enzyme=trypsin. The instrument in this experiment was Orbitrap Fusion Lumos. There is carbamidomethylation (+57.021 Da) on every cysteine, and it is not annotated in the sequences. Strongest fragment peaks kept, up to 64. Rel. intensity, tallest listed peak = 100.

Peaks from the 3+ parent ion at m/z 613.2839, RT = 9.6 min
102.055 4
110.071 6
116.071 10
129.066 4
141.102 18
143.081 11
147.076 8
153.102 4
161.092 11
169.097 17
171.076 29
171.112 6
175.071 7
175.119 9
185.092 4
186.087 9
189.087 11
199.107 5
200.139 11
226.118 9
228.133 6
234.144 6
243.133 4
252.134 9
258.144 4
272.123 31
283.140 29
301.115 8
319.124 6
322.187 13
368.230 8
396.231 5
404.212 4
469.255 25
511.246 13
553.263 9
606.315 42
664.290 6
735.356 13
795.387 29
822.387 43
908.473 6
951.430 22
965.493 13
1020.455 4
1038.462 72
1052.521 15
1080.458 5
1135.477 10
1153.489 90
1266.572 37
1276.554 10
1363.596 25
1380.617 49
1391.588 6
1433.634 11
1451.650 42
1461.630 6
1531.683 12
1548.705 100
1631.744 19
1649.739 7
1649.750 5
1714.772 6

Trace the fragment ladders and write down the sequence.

The precursor's neutral mass is 1836.830 Da, given m/z 613.2839 and charge 3+.

Stepping through the y ions from the C-terminus, beginning from water plus a proton (19.018):
y1 175.119: +156.101 = R
y2 322.187: +147.068 = F
y3 469.255: +147.068 = F
y4 606.315: +137.060 = H
y5 735.356: +129.041 = E
y6 822.387: +87.031 = S
y7 951.430: +129.043 = E
y8 1038.462: +87.032 = S
y9 1153.489: +115.027 = D
y10 1266.572: +113.083 = L/I
y11 1380.617: +114.045 = N
y12 1451.650: +71.033 = A
y13 1548.705: +97.055 = P
y14 1649.750: +101.045 = T
Subtract the last y ion from the whole peptide (MH+): 188.09 = a gap that fits S + T (order open)

Putting the steps together: <gap 188.09>TPANLDSESEHFFR. This is not a full sequence. L = Leu or Ile.

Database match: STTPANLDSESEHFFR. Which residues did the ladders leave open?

ST weighs 188.080, for the gap of 188.09.
Its calculated mass is 1836.828 Da, and the precursor gives 1836.830.

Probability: 0.99
What each peak is: 1548.71 [y13] | 1153.49 [y9] | 1038.46 [y8] | 1380.62 [y11] | 822.39 [y6] | 606.32 [y4] | 1451.65 [y12] | 1266.57 [y10] | 272.12 [b3-H2O] | 171.08 [b2-H2O] | 283.14 [internal PAN] | 1363.60 [y11-NH3] | 469.26 [y3] | 951.43 [y7] | 1631.74 [y14-H2O] | 141.10 [internal PA-CO] | 169.10 [internal PA] | 735.36 [y5] | 322.19 [y2] | 511.25 [internal PANLD] | 1531.68 [y13-NH3] | 189.09 [b2] | 200.14 [internal NL-CO] | 1433.63 [y12-H2O] | 161.09 [a2] | 1135.48 [y9-H2O] | 175.12 [y1] | 186.09 [internal AN] | 110.07 [Imm-H] | 171.11 [internal TP-CO] | 228.13 [internal NL] | 1649.75 [y14] | 199.11 [internal TP] | 1020.46 [y8-H2O] | 102.06 [Imm-E]